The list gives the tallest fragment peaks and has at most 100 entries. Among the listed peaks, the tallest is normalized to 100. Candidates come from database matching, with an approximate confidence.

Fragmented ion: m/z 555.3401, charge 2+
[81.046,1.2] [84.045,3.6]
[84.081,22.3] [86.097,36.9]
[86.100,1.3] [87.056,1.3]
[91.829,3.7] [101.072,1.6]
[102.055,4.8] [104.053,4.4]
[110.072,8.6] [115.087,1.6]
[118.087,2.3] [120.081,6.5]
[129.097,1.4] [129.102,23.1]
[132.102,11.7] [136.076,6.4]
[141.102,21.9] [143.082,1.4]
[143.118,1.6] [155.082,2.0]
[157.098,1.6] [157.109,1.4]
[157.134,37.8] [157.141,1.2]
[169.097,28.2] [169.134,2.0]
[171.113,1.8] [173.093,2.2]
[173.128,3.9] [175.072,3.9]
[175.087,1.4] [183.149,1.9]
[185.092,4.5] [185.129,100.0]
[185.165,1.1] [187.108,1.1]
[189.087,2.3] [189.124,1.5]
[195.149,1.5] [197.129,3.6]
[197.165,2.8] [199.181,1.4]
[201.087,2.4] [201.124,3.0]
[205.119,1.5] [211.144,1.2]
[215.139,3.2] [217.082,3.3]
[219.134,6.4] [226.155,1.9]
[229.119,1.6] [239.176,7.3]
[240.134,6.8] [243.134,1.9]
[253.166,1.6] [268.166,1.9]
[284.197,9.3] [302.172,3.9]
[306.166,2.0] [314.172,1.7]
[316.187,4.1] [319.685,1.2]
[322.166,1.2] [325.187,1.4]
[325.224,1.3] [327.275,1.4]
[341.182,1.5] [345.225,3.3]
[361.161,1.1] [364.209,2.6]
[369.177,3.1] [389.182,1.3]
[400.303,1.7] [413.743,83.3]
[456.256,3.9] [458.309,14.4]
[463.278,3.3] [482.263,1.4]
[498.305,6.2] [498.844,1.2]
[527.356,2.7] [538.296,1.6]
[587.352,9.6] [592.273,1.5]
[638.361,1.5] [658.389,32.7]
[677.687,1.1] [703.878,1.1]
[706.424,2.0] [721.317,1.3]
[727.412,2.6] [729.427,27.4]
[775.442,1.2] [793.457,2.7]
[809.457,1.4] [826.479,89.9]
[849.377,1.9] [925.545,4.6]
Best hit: ALVPAAEIRAV (prob. 0.99)
Elemental formula: C50H88N14O14
Monoisotopic mass: 1108.6604 Da
Bonds covered: 9 of 10
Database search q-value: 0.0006
Organism: Homo sapiens
Order taken from the database: A1-L2
Labelled peaks: b2 = 185.129, y8 = 826.479, y8^2+ = 413.743, a2 = 157.134, L/I immonium = 86.097, y6 = 658.389, internal PA = 169.097, y7 = 729.427, internal PA-CO = 141.102, y4 = 458.309, y5 = 587.352, b3 = 284.197, internal PAA = 240.134, E immonium = 102.055, y9 = 925.545, internal VP = 197.129, E-H2O immonium = 84.045, y9^2+ = 463.278, y3 = 345.225, internal EI-CO = 215.139, internal PAAE = 369.177, internal AE = 201.087, y1 = 118.087, internal AE-CO = 173.093, internal VP-CO = 169.134, internal VPA = 268.166, internal EI = 243.134, y2-H2O = 171.113, internal AEI = 314.172, internal AA-CO = 115.087, y2 = 189.124, internal PAAEIR = 638.361, internal PAAEI = 482.263, y8-NH3 = 809.457, internal AA = 143.082

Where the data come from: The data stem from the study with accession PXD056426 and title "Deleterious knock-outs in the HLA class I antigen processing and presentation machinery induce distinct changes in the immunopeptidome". The sample was sourced from Homo sapiens. These are peptides measured without any protease digest. MS/MS on Q Exactive HF, fragmentation by HCD.